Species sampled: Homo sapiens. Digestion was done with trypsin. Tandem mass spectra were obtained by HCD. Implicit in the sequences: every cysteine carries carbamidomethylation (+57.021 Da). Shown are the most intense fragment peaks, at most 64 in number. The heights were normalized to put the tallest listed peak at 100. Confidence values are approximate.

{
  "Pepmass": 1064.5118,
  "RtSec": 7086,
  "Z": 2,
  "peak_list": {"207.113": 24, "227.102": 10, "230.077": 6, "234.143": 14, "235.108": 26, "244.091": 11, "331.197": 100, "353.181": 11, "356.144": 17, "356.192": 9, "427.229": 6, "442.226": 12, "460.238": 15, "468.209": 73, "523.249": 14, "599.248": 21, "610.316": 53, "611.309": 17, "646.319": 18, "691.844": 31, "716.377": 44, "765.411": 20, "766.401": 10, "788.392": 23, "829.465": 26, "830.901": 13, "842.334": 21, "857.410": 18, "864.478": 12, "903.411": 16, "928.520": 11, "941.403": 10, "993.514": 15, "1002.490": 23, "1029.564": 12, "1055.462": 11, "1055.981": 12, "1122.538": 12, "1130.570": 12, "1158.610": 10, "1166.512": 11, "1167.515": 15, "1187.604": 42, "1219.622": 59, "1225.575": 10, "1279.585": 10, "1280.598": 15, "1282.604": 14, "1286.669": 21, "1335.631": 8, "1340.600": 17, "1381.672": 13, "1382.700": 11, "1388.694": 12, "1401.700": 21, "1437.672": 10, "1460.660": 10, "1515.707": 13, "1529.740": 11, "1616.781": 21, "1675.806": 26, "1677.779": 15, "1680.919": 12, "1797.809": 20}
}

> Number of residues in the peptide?
Residue count: 19.

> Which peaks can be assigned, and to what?
331.197 → y3
468.209 → b4
1187.604 → y11
207.113 → b2-H2O
1002.490 → y9
788.392 → y7
599.248 → b5
1401.700 → y13
1286.669 → y12
842.334 → b7
1797.809 → b16
646.319 → y5
1340.600 → b12
903.411 → y8
460.238 → y4
234.143 → y2
830.901 → y15^2
1055.981 → parent-NH3^2
442.226 → y4-H2O
1130.570 → y10
353.181 → b3
1529.740 → y14
244.091 → internal QD
1225.575 → b11
227.102 → internal EP
941.403 → b8

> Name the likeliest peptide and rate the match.
[-17.0265]-QLQDMQDVGKVDAAWEPSK
ID confidence: high
Could also be: none found

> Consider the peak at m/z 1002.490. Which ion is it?
m/z 1002.490: y9, the last 9 residues (VDAAWEPSK), charge 1+.